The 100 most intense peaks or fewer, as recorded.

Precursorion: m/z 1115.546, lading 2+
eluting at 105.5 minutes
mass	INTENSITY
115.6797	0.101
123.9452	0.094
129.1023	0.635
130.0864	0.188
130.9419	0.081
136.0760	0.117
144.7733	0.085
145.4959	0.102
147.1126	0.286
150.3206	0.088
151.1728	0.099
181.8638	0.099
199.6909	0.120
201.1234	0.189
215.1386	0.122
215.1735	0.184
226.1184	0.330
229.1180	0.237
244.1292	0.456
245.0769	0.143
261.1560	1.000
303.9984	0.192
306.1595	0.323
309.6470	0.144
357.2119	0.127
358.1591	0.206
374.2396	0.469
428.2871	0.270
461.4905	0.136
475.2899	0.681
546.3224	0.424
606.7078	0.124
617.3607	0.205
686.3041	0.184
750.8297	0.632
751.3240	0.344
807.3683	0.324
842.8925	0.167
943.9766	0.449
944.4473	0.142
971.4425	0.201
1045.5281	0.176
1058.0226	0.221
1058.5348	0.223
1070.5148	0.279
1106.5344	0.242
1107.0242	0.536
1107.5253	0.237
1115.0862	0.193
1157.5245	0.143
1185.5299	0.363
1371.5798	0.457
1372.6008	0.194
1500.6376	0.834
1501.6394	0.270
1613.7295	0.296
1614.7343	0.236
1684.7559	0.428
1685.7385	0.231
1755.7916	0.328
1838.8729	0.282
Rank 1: DIDELNDRVDAN[Deamidated]ELAATLNK
Assignment confidence: 98%
Other possibilities: none in contention
Modifications: deamidation on N12; Intensity explained: 74%; Bond coverage: 14 of 19; Precursor neutral mass: 2229.077 Da; Residues whose order the peaks leave open: E4-R8, A11-N12
Labelled peaks: y1-18 (129.10), y1-17 (130.09), y1 (147.11), a2 (201.12), int(TL) (215.14), b2 (229.12), y2-17 (244.13), int(DE) (245.08), y2 (261.16), y3-17 (357.21), int(IDE) (358.16), y3 (374.24), y4 (475.29), y5 (546.32), y6 (617.36), b12(2+) (686.30), b13(2+) (750.83), b14(2+) (807.37), b15(2+) (842.89), y17(2+) (943.98), b8 (971.44), y19(2+) (1058.02), b9 (1070.51), precursor-18(2+) (1106.53), precursor-17(2+) (1107.02), precursor-17(2+) isotope (1107.53), b10 (1185.53), b12 (1371.58), b13 (1500.64), b13 isotope (1501.64), b14 (1613.73), b14 isotope (1614.73), b15 (1684.76), b16 (1755.79), b17-18 (1838.87)

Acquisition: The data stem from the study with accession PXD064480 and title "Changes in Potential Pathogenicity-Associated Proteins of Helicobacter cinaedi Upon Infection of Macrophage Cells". Sample source (organism): Helicobacter cinaedi CCUG 18818 = ATCC BAA-847. Conditions of this sample: strain: ATCC BAA-847. The enzyme used for digestion was trypsin. The experiment used Q Exactive HF as its mass spectrometer.